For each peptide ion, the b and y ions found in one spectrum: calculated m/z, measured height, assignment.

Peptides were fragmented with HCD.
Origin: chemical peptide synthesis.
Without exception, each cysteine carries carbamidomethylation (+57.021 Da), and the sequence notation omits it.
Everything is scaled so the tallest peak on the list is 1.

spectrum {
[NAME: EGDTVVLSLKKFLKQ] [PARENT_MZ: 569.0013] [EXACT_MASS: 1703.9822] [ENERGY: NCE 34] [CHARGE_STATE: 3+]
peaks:
147.076,0.350 [y1]; 187.071,0.030 [b2]; 268.166,0.020 [y4(2+)]; 275.171,0.190 [y2]; 302.098,0.030 [b3]; 388.255,0.040 [y3]; 396.261,0.040 [y6(2+)]; 452.803,0.070 [y7(2+)]; 496.319,0.350 [y8(2+)]; 535.324,0.100 [y4];
552.861,0.550 [y9(2+)]; 602.395,1.000 [y10(2+)]; 651.929,0.390 [y11(2+)]; 663.419,0.130 [y5]; 702.453,0.110 [y12(2+)]; 759.966,0.060 [y13(2+)]; 779.964,0.020 [b14(2+)]; 788.477,0.070 [y14(2+)]; 791.514,0.140 [y6]; 904.598,0.050 [y7];
991.630,0.210 [y8]; 1104.714,0.100 [y9]; 1203.782,0.030 [y10]
}

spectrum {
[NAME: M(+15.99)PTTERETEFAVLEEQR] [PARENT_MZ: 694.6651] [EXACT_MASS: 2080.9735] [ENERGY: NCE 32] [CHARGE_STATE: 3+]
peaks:
175.119,0.100 [y1]; 245.095,0.220 [b2]; 303.178,0.240 [y2]; 337.677,0.070 [y5(2+)]; 346.143,0.020 [b3]; 387.211,0.030 [y6(2+)]; 432.220,0.210 [y3]; 481.716,0.030 [b8(2+)]; 546.237,0.300 [b9(2+)]; 561.263,0.590 [y4];
619.772,0.270 [b10(2+)]; 655.290,0.350 [b11(2+)]; 674.347,1.000 [y5]; 704.824,0.050 [b12(2+)]; 753.881,0.040 [y12(2+)]; 773.415,0.500 [y6]; 818.402,0.080 [y13(2+)]; 844.452,0.330 [y7]; 868.926,0.260 [y14(2+)]; 919.450,0.400 [y15(2+)];
967.976,0.410 [y16(2+)]; 991.521,0.160 [y8]; 1091.467,0.160 [b9]; 1120.563,0.030 [y9]; 1238.536,0.040 [b10]; 1309.573,0.100 [b11]; 1408.641,0.030 [b12]
}

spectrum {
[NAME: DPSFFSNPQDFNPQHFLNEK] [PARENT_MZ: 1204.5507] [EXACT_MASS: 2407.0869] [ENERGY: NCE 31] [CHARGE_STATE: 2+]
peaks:
147.113,0.050 [y1]; 213.087,0.170 [b2]; 276.155,0.070 [y2]; 300.119,0.440 [b3]; 390.198,0.330 [y3]; 447.187,0.310 [b4]; 503.282,0.300 [y4]; 594.256,0.480 [b5]; 650.351,0.370 [y5]; 681.288,0.290 [b6];
787.410,0.390 [y6]; 795.331,0.210 [b7]; 807.389,0.260 [y13(2+)]; 864.410,0.110 [y14(2+)]; 892.384,0.050 [b8]; 907.926,0.060 [y15(2+)]; 981.461,0.120 [y16(2+)]; 1012.521,1.000 [y8]; 1020.442,0.090 [b9]; 1054.995,0.080 [y17(2+)];
1098.511,0.050 [y18(2+)]; 1126.564,0.290 [y9]; 1135.469,0.040 [b10]; 1147.037,0.280 [y19(2+)]; 1273.632,0.390 [y10]; 1282.537,0.080 [b11]; 1388.659,0.190 [y11]; 1396.580,0.050 [b12]; 1516.718,0.040 [y12]; 1613.771,0.900 [y13];
1727.814,0.130 [y14]; 1814.846,0.180 [y15]
}